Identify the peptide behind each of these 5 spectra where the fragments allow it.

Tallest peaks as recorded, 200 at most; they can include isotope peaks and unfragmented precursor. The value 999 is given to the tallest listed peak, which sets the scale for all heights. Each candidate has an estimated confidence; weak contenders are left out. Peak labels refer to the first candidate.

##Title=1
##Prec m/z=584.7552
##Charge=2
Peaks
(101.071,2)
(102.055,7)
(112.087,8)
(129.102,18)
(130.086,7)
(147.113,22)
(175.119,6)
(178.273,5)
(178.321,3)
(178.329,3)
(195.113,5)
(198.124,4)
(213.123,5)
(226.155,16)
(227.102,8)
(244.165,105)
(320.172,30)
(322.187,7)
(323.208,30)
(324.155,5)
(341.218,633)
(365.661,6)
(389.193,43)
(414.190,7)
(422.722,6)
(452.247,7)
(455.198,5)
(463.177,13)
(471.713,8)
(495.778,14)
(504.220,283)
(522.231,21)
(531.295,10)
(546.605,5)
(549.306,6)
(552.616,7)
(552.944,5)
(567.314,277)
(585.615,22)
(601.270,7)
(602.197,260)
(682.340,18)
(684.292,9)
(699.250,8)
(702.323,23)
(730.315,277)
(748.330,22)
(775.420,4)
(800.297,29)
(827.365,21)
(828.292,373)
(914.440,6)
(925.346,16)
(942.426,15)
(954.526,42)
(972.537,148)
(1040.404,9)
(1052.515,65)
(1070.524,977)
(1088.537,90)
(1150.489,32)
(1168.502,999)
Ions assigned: 147.113 -> y1 | 244.165 -> y2 | 341.218 -> y3 | 567.314 -> y5 | 682.340 -> y6 | 320.172 -> b2 | 602.197 -> b4 | 699.250 -> b5 | 828.292 -> b6 | 925.346 -> b7 | 463.177 -> b7^2 | 129.102 -> y1-H2O | 130.086 -> y1-NH3 | 226.155 -> y2-H2O | 323.208 -> y3-H2O | 452.247 -> y4-H2O | 549.306 -> y5-H2O | 389.193 -> b3-H3PO4 | 504.220 -> b4-H3PO4 | 601.270 -> b5-H3PO4 | 730.315 -> b6-H3PO4 | 365.661 -> b6-H3PO4^2 | 827.365 -> b7-H3PO4 | 414.190 -> b7-H3PO4^2 | 800.297 -> a6 | 1168.502 -> precursor | 195.113 -> int. PP | 227.102 -> int. PE | 324.155 -> int. PEP | 102.055 -> immonium E | 112.087 -> immonium R-NH3
Peptide: RYS[+79.9663]DPEPPK (firm)

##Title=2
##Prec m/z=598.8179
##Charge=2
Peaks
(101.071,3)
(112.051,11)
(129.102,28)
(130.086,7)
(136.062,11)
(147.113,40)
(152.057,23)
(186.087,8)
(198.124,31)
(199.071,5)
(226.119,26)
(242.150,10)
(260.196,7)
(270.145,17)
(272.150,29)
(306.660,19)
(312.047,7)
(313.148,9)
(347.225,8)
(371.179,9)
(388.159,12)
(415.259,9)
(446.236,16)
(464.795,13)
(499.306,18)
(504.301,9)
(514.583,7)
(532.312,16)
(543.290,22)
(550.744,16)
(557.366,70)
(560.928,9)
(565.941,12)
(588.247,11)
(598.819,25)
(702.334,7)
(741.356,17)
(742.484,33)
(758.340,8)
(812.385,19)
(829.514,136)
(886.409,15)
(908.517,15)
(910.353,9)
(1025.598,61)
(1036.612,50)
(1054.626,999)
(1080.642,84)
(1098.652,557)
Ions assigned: 147.113 -> y1 | 260.196 -> y2 | 347.225 -> y3 | 557.366 -> y5 | 742.484 -> y7 | 829.514 -> y8 | 415.259 -> y8^2 | 464.795 -> y9^2 | 129.102 -> y1-H2O | 130.086 -> y1-NH3 | 499.306 -> y10-H3PO4^2 | 270.145 -> b3-H3PO4 | 598.819 -> precursor^2
Peptide: TS[+79.9663]VSGKPLSLK (fair); else T[+79.9663]SVSGKPLSLK (speculative)

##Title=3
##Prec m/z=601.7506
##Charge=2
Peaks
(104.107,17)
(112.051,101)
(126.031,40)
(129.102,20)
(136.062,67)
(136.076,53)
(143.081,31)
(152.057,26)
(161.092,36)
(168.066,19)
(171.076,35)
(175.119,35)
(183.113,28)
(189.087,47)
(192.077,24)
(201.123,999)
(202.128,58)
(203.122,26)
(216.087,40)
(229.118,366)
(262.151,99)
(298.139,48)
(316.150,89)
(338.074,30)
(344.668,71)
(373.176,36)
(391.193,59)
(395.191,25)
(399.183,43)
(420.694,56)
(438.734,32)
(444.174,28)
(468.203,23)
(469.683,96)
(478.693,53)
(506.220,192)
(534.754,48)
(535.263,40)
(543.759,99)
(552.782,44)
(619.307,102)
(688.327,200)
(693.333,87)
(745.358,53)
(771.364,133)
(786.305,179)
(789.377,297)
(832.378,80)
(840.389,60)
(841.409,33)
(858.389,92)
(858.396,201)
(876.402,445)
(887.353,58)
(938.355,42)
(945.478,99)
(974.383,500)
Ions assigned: 175.119 -> y1 | 262.151 -> y2 | 391.193 -> y3 | 506.220 -> y4 | 619.307 -> y5 | 786.305 -> y6 | 887.353 -> y7 | 974.383 -> y8 | 229.118 -> b2 | 316.150 -> b3 | 688.327 -> y6-H3PO4 | 344.668 -> y6-H3PO4^2 | 789.377 -> y7-H3PO4 | 395.191 -> y7-H3PO4^2 | 876.402 -> y8-H3PO4 | 478.693 -> y8-H2O^2 | 298.139 -> b3-H2O | 201.123 -> a2 | 161.092 -> int. ST-CO | 171.076 -> int. ST-H2O | 189.087 -> int. ST | 202.128 -> a2 iso1
Peptide: DLSTS[+79.9663]LDESR (firm)

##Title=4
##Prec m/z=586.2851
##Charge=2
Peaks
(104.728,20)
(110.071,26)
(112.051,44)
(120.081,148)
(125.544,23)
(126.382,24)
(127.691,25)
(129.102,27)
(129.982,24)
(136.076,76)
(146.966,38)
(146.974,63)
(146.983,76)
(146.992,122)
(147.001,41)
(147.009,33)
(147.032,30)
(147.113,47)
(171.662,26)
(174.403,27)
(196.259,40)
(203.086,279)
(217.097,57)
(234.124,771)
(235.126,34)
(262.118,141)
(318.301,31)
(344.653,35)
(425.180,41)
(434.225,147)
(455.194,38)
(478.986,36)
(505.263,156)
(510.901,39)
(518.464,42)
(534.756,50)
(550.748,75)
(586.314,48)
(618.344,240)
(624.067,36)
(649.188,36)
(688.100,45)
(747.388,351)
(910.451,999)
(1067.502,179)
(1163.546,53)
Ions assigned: 147.113 -> y1 | 434.225 -> y4 | 505.263 -> y5 | 618.344 -> y6 | 747.388 -> y7 | 910.451 -> y8 | 262.118 -> b2 | 425.180 -> b3 | 129.102 -> y1-H2O | 234.124 -> a2 | 120.081 -> immonium F | 136.076 -> immonium Y | 235.126 -> a2 iso1
Peptide: NFYELATGEK (firm)

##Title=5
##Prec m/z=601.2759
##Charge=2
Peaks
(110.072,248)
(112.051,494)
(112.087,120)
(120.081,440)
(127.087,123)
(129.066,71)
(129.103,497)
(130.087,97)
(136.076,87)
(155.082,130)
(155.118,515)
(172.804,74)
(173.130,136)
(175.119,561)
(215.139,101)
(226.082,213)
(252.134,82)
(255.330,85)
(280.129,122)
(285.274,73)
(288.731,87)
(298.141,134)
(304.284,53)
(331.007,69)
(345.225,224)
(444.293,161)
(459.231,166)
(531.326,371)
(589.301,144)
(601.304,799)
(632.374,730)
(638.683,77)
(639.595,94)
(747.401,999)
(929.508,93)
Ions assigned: 175.119 -> y1 | 345.225 -> y3 | 444.293 -> y4 | 531.326 -> y5 | 632.374 -> y6 | 747.401 -> y7 | 929.508 -> y9-H3PO4 | 112.087 -> immonium R-NH3
Peptide: SSS[+79.9663]IDTSVVAR (tentative); else SS[+79.9663]SIDTSVVAR (speculative); else S[+79.9663]SSIDTSVVAR (speculative)

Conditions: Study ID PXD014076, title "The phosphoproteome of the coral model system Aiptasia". The biological material was derived from Exaiptasia diaphana. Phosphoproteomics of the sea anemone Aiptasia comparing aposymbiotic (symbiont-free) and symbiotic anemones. Urea lysis, FASP trypsin/Lys-C digestion, high pH reversed-phase fractionation, TiO2 phosphopeptide enrichment, nanoLC on C18 with Q Exactive HF (DDA) or Orbitrap Fusion Lumos (DIA). The protease here was trypsin. Note that fragments of known charge are reported as if singly charged.